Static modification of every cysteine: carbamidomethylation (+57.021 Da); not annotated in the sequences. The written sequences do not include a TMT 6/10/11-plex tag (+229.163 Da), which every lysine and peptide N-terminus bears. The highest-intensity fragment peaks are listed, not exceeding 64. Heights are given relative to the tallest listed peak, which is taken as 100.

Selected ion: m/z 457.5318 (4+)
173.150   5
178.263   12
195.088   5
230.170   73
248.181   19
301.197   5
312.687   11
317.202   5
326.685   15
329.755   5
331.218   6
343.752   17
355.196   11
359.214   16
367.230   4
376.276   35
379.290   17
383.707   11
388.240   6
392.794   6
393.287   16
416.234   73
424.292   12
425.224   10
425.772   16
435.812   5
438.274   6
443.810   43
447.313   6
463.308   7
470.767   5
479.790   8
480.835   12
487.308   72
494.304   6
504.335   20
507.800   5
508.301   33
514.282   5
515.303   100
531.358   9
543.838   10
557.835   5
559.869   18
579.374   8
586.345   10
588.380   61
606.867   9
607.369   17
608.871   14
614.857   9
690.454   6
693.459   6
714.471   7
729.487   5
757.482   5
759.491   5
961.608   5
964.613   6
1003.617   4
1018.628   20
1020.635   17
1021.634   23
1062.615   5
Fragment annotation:
195.088,internal HG
230.170,whole tag
326.685,b4^2
331.218,a1
355.196,b5^2
359.214,b1
376.276,y1
383.707,b6^2
388.240,a2
416.234,b2
424.292,y3^2
425.224,b7-18^2
438.274,y8^3
480.835,y4^2
487.308,a3
515.303,b3
531.358,y5^2
559.869,y6^2
579.374,y7-18^2
588.380,y7^2
Candidate peptides:
1) EGVHGGTLNKK, probability 99%
PTMs: only the fixed ones | Formula: C72[13C]12H142N19[15N]3O22 | Cleavages seen: 9 of 10 | From protein: Profilin (I79_020488, G3IA72) | Protein positions: 68-78 | Species: Cricetulus griseus

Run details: The origin of the sample is Cricetulus griseus. Recorded for this sample: tmt channels: CHO-K1-IgG cells, CHL-YN-IgG cells, lung tissue (triplicates); fraction: 12. Digestion of the proteins employed trypsin. Which instrument and fragmentation? Orbitrap Fusion Lumos and HCD.